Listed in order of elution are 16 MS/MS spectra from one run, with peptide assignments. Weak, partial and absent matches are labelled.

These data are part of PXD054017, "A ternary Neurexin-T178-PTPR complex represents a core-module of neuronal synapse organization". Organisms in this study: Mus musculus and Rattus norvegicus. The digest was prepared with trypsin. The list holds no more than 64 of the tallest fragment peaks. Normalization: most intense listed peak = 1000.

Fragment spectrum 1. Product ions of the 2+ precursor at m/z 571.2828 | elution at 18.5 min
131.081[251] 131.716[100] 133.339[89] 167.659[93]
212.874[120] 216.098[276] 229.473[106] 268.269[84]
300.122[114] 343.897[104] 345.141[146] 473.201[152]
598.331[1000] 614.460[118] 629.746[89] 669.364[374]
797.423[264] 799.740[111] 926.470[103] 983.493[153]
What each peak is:
598.331  y6
669.364  y7
797.423  y8
926.470  y9
983.493  y10
216.098  b2
345.141  b3
473.201  b4
131.081  a1
Best hit: (cam)-TGEQAPASAPR
Confidence: 85%
Alternatives: anything else, 15%
Residues whose order the peaks leave open: P6-R11

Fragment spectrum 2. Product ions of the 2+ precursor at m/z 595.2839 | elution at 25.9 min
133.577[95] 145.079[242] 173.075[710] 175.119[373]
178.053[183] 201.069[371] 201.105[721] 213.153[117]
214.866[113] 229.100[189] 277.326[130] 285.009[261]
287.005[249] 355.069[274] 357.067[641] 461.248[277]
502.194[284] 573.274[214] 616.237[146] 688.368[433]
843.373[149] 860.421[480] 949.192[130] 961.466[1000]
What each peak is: none
Best hit: none found

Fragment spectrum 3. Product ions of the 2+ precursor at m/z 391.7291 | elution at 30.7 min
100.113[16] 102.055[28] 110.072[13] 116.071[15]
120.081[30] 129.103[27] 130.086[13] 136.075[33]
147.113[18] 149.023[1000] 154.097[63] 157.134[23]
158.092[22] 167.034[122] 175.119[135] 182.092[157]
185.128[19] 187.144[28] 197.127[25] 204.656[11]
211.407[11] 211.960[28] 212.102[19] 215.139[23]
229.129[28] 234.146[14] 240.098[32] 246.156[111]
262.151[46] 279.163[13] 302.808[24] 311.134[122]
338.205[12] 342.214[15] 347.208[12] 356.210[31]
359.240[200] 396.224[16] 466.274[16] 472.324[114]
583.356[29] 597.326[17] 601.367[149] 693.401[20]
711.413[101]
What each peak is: none
Best hit: unassigned

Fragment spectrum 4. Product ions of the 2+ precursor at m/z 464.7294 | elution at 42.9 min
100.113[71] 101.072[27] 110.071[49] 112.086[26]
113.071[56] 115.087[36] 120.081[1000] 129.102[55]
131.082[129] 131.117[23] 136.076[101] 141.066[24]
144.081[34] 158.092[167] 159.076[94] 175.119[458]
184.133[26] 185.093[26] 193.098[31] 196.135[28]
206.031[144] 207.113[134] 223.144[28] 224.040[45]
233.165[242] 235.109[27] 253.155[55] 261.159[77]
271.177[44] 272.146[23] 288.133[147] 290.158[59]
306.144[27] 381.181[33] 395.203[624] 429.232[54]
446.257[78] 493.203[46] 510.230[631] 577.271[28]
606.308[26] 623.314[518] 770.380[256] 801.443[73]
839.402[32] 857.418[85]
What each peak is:
175.119  y1
395.203  y3
510.230  y4
623.314  y5
770.380  y6
857.418  y7
159.076  b2
306.144  b3
158.092  y1-NH3
493.203  y4-NH3
839.402  y7-H2O
141.066  b2-H2O
288.133  b3-H2O
131.082  a2
207.113  SF-CO internal
233.165  FI-CO internal
235.109  SF internal
261.159  FI internal
112.086  imm(R-NH3)
120.081  imm(F)
136.076  imm(Y)
Best hit: ASFIDGYR
Confidence: 50%
Alternatives: ASFLDGYR, 50%
Leucine and isoleucine cannot be told apart here.

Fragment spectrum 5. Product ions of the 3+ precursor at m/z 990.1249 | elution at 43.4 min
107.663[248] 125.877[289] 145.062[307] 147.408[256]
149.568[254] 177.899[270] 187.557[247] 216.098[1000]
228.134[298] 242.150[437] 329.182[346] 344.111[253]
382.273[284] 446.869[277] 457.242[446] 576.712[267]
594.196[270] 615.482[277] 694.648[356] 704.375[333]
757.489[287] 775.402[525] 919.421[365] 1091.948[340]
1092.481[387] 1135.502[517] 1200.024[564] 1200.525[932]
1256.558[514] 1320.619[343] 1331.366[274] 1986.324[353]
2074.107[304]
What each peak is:
704.375  y7
775.402  y8
919.421  y17^2
1135.502  y21^2
1200.024  y22^2
1256.558  y23^2
1320.619  y24^2
145.062  b2
216.098  b3
329.182  b4
457.242  b5
228.134  AGV internal
242.150  LQ internal
1200.525  y22^2 isotope
Best hit: SGALQIESSEETD(-h2o)QGKYEC(cam)VATNSAGVR
Confidence: 15%
Alternatives: SGALQIESSEET(-h2o)DQGKYEC(cam)VATNSAGVR, 10%; SGALQIESSEETDQGKYE(-h2o)C(cam)VATNSAGVR, 10%; anything else, 65%
The fragments leave the site open.

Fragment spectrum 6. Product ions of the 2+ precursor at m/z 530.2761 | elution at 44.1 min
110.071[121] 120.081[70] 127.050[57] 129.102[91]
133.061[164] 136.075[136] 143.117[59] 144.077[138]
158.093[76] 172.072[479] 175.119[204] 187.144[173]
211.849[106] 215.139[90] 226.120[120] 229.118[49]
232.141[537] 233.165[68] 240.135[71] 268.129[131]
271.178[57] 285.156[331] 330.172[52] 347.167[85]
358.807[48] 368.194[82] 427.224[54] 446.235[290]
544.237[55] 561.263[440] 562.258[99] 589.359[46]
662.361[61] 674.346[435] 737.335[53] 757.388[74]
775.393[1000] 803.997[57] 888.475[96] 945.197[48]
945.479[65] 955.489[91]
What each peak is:
175.119  y1
232.141  y2
347.167  y3
446.235  y4
561.263  y5
674.346  y6
775.393  y7
888.475  y8
172.072  b2
285.156  b3
158.093  y1-NH3
544.237  y5-NH3
757.388  y7-H2O
268.129  b3-NH3
368.194  b4-H2O
144.077  a2
187.144  LT-CO internal
215.139  LT internal
229.118  LD internal
Best hit: NGLTLDVDGR
Confidence: 99%
Residues whose order the peaks leave open: N1-G2

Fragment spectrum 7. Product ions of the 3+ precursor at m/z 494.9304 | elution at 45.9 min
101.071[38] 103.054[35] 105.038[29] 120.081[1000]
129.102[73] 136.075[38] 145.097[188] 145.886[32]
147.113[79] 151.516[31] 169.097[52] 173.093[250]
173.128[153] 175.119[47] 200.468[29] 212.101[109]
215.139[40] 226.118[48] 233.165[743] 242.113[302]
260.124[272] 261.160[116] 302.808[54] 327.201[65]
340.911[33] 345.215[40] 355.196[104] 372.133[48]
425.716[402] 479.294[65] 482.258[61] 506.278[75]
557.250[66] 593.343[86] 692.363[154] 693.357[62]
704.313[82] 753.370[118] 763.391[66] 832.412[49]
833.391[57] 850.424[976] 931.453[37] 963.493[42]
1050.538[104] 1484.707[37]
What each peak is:
147.113  y1
479.294  y3
593.343  y4
753.370  y5
850.424  y6
425.716  y6^2
482.258  y7^2
1050.538  y8
261.160  b2
129.102  y1-H2O
833.391  y6-NH3
233.165  a2
145.097  TA-CO internal
173.093  TA internal
215.139  IT internal
242.113  TAS-H2O internal
260.124  TAS internal
372.133  PC(cam)N internal
557.250  PC(cam)NK(cam) internal
120.081  imm(F)
Best hit: FITASLPC(cam)NK(cam)FK
Confidence: 75%
Alternatives: anything else, 25%

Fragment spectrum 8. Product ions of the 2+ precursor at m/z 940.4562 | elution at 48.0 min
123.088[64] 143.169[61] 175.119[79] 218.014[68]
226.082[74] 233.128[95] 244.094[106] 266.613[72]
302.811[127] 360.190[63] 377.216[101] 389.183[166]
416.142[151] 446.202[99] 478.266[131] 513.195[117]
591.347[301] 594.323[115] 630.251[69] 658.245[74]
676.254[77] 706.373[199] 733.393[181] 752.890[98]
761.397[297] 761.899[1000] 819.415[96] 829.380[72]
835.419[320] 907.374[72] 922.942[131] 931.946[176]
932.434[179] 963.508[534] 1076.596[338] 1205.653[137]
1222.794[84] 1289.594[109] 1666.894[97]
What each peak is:
175.119  y1
377.216  y3
478.266  y4
591.347  y5
706.373  y6
835.419  y7
963.508  y8
1076.596  y9
761.397  y13^2
244.094  b2
416.142  b4
513.195  b5
676.254  b6
360.190  y3-NH3
594.323  y10-NH3^2
752.890  y13-NH3^2
226.082  b2-H2O
658.245  b6-H2O
931.946  precursor-NH3^2
389.183  PYQ internal
446.202  GPYQ internal
Best hit: (fo)-SQDGPYQIKEDITTTR
Confidence: 90%
Residues whose order the peaks leave open: S1-Q2

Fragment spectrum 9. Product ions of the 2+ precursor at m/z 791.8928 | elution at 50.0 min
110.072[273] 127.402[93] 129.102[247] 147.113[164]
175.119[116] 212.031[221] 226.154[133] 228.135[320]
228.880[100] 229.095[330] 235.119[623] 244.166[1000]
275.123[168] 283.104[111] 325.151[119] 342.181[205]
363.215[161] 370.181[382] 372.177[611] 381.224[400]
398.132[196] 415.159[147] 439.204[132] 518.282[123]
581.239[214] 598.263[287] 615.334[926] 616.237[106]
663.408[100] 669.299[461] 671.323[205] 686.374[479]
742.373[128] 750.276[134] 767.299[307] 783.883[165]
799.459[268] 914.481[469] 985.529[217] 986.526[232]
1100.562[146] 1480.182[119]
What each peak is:
147.113  y1
244.166  y2
381.224  y3
518.282  y4
615.334  y5
686.374  y6
799.459  y7
914.481  y8
985.529  y9
370.181  b3
598.263  b5
669.299  b6
129.102  y1-H2O
226.154  y2-H2O
363.215  y3-H2O
581.239  b5-NH3
767.299  b7-NH3
342.181  a3
228.135  LN internal
229.095  NN internal
235.119  PH internal
275.123  HH internal
372.177  PHH internal
415.159  NNAD internal
110.072  imm(H)
986.526  y9 isotope
Best hit: C(pyrocam)LLNNADLAPHHPK
Confidence: 70%
Alternatives: anything else, 30%

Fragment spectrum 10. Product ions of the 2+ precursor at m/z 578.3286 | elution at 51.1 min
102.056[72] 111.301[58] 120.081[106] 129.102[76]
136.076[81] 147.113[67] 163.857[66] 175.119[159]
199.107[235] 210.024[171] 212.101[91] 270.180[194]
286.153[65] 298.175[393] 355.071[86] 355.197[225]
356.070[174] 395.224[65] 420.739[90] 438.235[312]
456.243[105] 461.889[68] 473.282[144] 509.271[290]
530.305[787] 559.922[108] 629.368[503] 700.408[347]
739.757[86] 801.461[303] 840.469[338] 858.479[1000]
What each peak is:
175.119  y1
473.282  y5
530.305  y6
629.368  y7
700.408  y8
801.461  y9
858.479  y10
199.107  b2
298.175  b3
355.197  b4
456.243  b5
840.469  y10-H2O
420.739  y10-H2O^2
438.235  b5-H2O
509.271  b6-H2O
270.180  a3
Best hit: (fo)-VAVGTAVGGAGLR
Confidence: 90%
Residues whose order the peaks leave open: V1-A2, G9-L12

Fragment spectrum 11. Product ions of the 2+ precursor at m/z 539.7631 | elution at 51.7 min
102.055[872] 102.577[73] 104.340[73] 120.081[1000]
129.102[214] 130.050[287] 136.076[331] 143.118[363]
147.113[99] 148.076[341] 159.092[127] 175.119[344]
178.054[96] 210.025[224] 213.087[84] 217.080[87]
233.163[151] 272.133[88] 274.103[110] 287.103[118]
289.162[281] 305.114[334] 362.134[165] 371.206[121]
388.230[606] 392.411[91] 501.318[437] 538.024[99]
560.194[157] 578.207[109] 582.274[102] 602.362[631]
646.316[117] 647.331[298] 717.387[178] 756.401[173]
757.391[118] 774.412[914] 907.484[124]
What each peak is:
175.119  y1
289.162  y2
388.230  y3
501.318  y4
602.362  y5
717.387  y6
774.412  y7
305.114  b2
362.134  b3
578.207  b5
272.133  y2-NH3
371.206  y3-NH3
756.401  y7-H2O
757.391  y7-NH3
287.103  b2-H2O
560.194  b5-H2O
148.076  a1
217.080  DT internal
274.103  GDT internal
102.055  imm(E)
120.081  imm(F)
Best hit: (fo)-FEGDTLVNR
Confidence: 90%
Residues whose order the peaks leave open: F1-E2

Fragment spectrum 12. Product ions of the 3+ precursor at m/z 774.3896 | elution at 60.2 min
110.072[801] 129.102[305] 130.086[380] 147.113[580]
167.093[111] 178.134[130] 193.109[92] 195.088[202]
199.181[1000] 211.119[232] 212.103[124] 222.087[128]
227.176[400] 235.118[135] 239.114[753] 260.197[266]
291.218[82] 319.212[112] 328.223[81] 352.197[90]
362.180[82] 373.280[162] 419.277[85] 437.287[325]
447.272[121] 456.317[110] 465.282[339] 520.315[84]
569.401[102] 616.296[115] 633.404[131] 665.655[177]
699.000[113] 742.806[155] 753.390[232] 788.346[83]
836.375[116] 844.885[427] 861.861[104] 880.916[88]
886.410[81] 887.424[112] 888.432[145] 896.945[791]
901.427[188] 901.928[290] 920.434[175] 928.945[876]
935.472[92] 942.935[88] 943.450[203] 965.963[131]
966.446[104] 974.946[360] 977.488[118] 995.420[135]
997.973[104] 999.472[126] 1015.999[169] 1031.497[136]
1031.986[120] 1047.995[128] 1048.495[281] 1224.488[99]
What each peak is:
147.113  y1
260.197  y2
373.280  y3
520.315  y4
633.404  y5
999.472  y8
928.945  y16^2
1047.995  y18^2
699.000  y18^3
227.176  b2
328.223  b3
465.282  b4
844.885  b15^2
901.427  b16^2
974.946  b17^2
1031.497  b18^2
129.102  y1-H2O
130.086  y1-NH3
456.317  y4-CH4SO
569.401  y5-CH4SO
753.390  y6-NH3
896.945  y16-CH4SO^2
920.434  y16-NH3^2
1015.999  y18-CH4SO^2
447.272  b4-H2O
977.488  b9-NH3
836.375  b15-NH3^2
199.181  a2
437.287  a4
211.119  TH-CO internal
212.103  PN internal
235.118  HP internal
239.114  TH internal
352.197  ITH internal
110.072  imm(H)
901.928  b16^2 isotope
1048.495  y18^2 isotope
Best hit: IITHPNFNGNTLDNDIM(ox)LIK, carrying a sodium ion in place of a proton (+21.982 Da) at an undetermined site
Confidence: 40%
Alternatives: anything else, 60%

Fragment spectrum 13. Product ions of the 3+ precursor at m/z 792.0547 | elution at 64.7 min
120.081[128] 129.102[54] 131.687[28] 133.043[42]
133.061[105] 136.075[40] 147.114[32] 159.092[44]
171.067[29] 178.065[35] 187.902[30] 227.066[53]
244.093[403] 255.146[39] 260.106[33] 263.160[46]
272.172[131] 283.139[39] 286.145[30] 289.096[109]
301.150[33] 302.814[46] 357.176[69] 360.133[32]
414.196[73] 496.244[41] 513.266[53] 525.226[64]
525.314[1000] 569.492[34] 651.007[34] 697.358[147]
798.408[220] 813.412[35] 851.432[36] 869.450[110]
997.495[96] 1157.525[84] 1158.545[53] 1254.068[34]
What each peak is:
272.172  y2
525.314  y4
263.160  y4^2
697.358  y6
798.408  y7
869.450  y8
997.495  y9
1157.525  y10
244.093  b2
357.176  b3
414.196  b4
513.266  b5
813.412  b9
255.146  y2-NH3
851.432  y8-H2O
227.066  b2-NH3
496.244  b5-NH3
260.106  VC(cam) internal
283.139  QAT-H2O internal
289.096  C(cam)Q internal
301.150  QAT internal
360.133  C(cam)QA internal
120.081  imm(F)
133.043  imm(C(cam))
Best hit: DQIGVSGGVASFVC(cam)QATGDPK(fo)PR
Confidence: 90%
Residues whose order the peaks leave open: D1-Q2, S6-V9, A10-V13, G18-D19, P20-K21, P22-R23

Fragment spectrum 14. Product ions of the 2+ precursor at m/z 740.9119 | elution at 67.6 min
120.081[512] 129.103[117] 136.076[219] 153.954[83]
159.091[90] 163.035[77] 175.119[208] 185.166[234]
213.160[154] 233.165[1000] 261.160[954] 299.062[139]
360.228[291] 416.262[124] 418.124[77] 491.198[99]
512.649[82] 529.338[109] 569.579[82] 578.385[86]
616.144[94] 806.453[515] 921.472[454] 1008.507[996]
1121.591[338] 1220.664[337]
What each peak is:
175.119  y1
416.262  y3
529.338  y4
806.453  y6
921.472  y7
1008.507  y8
1121.591  y9
1220.664  y10
261.160  b2
360.228  b3
233.165  a2
185.166  IV-CO internal
213.160  IV internal
120.081  imm(F)
136.076  imm(Y)
Best hit: FIVLSN(deam)NYLQIR
Confidence: 98%
Residues whose order the peaks leave open: F1-I2, N7-Y8, Q10-I11

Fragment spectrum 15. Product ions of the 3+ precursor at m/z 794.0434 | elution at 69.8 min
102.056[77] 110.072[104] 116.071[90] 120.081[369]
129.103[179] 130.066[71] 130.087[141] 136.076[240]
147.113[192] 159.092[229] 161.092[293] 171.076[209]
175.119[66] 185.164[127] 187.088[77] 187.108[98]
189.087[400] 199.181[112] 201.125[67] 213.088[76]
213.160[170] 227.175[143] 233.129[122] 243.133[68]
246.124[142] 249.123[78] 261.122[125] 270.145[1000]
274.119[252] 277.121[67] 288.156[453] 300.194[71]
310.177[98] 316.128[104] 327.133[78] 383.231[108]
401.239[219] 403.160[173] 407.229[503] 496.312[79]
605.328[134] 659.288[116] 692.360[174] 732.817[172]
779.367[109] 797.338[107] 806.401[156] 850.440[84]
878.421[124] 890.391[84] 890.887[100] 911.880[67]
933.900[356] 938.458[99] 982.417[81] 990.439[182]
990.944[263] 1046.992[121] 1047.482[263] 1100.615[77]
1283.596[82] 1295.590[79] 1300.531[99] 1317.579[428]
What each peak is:
147.113  y1
310.177  y2
407.229  y3
605.328  y5
692.360  y6
806.401  y7
1317.579  y11
659.288  y11^2
732.817  y12^2
797.338  y13^2
890.391  y14^2
933.900  y15^2
990.439  y16^2
1046.992  y17^2
189.087  b2
288.156  b3
401.239  b4
129.103  y1-H2O
130.087  y1-NH3
246.124  y4-NH3^2
1300.531  y11-NH3
171.076  b2-H2O
270.145  b3-H2O
383.231  b4-H2O
496.312  b5-H2O
161.092  a2
185.164  VL-CO internal
187.108  SV internal
199.181  LL-CO internal
201.125  LS internal
213.160  VL internal
227.175  LL internal
233.129  PY-CO internal
261.122  PY internal
274.119  SW internal
300.194  SVL internal
316.128  WE internal
403.160  SWE internal
102.056  imm(E)
120.081  imm(F)
136.076  imm(Y)
159.092  imm(W)
890.887  y14^2 isotope
990.944  y16^2 isotope
Best hit: TSVLLSWEFPDNYNSPTPYK + a sodium ion in place of a proton (+21.982 Da) (site open)
Confidence: 90%

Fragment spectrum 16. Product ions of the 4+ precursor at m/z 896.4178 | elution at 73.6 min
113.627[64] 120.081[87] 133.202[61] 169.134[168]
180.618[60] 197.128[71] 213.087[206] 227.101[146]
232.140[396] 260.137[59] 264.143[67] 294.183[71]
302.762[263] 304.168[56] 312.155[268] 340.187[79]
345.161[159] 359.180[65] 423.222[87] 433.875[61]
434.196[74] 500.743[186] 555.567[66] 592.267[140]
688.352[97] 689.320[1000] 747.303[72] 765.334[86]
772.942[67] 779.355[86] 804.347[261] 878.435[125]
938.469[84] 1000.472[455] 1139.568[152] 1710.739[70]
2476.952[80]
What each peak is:
232.140  y2
434.196  y4
592.267  y6
689.320  y7
345.161  y7^2
804.347  y8
1000.472  y10
500.743  y10^2
765.334  b7
747.303  b7-H2O
169.134  PV-CO internal
197.128  PV internal
213.087  PD internal
227.101  PE internal
312.155  PVD internal
340.187  PEI internal
120.081  imm(F)
Best hit: TATM(ox)LC(cam)AASGNPDPEITWFKDFLPVDPSASN(deam)GR
Confidence: 55%
Alternatives: anything else, 45%